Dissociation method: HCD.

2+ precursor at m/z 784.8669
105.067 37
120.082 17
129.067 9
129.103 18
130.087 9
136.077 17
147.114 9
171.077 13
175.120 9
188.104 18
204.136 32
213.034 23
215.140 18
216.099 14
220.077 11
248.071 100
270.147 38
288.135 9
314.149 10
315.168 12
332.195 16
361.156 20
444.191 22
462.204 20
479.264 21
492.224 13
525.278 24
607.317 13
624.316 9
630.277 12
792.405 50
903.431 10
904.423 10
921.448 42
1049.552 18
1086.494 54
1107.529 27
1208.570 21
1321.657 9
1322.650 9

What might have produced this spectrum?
{"SC(+57.02)LTWEGQQFQGK": 0.99}

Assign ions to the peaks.
120.082,imm. F
129.103,y1-H2O
130.087,y1-NH3
147.114,y1
204.136,y2
215.140,LT internal
220.077,a2
248.071,b2
288.135,TW internal
314.149,GQQ internal
315.168,y3-NH3
332.195,y3
361.156,b3
444.191,b4-H2O
462.204,b4
479.264,y4
607.317,y5
630.277,b5-H2O
792.405,y7
903.431,y8-H2O
904.423,y8-NH3
921.448,y8
1107.529,y9
1208.570,y10
1321.657,y11
1322.650,y11 M+1